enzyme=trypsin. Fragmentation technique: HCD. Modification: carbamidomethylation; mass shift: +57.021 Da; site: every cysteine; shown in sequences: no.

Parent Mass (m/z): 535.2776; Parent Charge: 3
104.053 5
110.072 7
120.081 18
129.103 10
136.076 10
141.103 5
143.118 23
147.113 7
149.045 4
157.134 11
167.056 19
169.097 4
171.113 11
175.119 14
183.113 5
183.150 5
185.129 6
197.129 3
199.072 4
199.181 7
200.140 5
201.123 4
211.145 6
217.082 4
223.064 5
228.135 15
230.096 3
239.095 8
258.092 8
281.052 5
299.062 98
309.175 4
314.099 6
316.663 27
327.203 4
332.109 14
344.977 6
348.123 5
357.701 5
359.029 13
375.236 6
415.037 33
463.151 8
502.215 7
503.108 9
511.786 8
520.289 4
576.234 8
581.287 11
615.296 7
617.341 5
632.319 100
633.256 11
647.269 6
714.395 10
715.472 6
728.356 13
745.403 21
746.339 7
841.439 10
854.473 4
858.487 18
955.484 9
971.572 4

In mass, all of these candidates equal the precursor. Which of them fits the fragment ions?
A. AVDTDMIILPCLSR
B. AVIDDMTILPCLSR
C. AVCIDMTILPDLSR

Best fit: A

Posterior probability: 0.99
Marked peaks:
- y1, 175.119
- y3, 375.236
- y5, 632.319
- y5^2, 316.663
- y6, 745.403
- y7, 858.487
- y8, 971.572
- b2, 171.113
- b5, 502.215
- b6, 633.256
- b7, 746.339
- y5-NH3, 615.296
- a2, 143.118
- internal DTD-H2O, 314.099
- internal DTD, 332.109
- internal TDM, 348.123
- internal DTDM, 463.151
- immonium M, 104.053